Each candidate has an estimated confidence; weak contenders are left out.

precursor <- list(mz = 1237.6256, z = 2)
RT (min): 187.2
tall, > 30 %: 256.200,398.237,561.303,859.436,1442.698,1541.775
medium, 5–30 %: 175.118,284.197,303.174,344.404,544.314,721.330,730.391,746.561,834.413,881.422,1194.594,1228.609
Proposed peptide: [Carbamidomethyl]-LINYC[Carbamidomethyl]LVVGGTGPVDEWGIAGAR, probability 0.75; alternatively something unlisted, probability 0.25
Neutral mass: 2473.237 Da
What each peak is: y15+ 1442.70 | y16+ 1541.78 | b3+ 398.24 | a2+ 256.20 | y8+ 859.44 | b4+ 561.30 | prec-H2O++ 1228.61 | b5+ 721.33 | b6+ 834.41 | b2+ 284.20 | y6+ 544.31 | y1+ 175.12 | y7+ 730.39 | y3+ 303.17

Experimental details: Conditions of this sample: organism: Trichodesmium; material: colonies of mixed morphology; setting: open ocean surface, subtropical Atlantic; extract: SDS protein extract, tryptic digest. Proteolysis: trypsin. Which instrument? Q Exactive HF.